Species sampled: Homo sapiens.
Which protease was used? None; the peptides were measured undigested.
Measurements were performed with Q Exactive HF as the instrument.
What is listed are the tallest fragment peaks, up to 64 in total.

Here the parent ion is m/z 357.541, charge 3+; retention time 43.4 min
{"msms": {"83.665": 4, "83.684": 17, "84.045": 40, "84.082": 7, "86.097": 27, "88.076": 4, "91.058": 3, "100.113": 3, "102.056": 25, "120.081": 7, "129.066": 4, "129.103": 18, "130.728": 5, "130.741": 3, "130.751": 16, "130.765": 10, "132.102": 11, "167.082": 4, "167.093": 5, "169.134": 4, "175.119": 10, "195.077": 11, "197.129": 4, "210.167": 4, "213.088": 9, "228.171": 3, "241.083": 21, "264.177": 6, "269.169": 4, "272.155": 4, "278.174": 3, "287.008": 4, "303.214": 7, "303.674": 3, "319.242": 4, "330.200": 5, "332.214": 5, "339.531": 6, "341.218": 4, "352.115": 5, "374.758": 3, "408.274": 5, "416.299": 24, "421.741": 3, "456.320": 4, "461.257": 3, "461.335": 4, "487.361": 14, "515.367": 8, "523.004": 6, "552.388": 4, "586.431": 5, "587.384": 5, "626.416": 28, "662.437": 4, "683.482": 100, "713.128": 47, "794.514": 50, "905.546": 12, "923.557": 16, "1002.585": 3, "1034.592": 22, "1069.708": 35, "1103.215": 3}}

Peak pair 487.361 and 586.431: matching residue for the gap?
For a gap of 99.070, the match is valine (V), with residue mass 99.068.

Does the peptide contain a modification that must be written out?
Nope.

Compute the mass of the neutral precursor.
It is 1069.601 Da, since (m/z − 1.00728) × 3 gives that value.

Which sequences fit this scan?
- EEEPVKKVL 0.99

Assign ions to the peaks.
immonium E-H2O: 84.045
immonium K-NH3: 84.082
immonium L/I: 86.097
a1: 102.056
y1: 132.102
b2-H2O: 241.083
b8-H2O++: 461.257
y4: 487.361
int. PVKKV: 552.388
y5: 586.431
y6: 683.482
y7-H2O: 794.514
y8-H2O: 923.557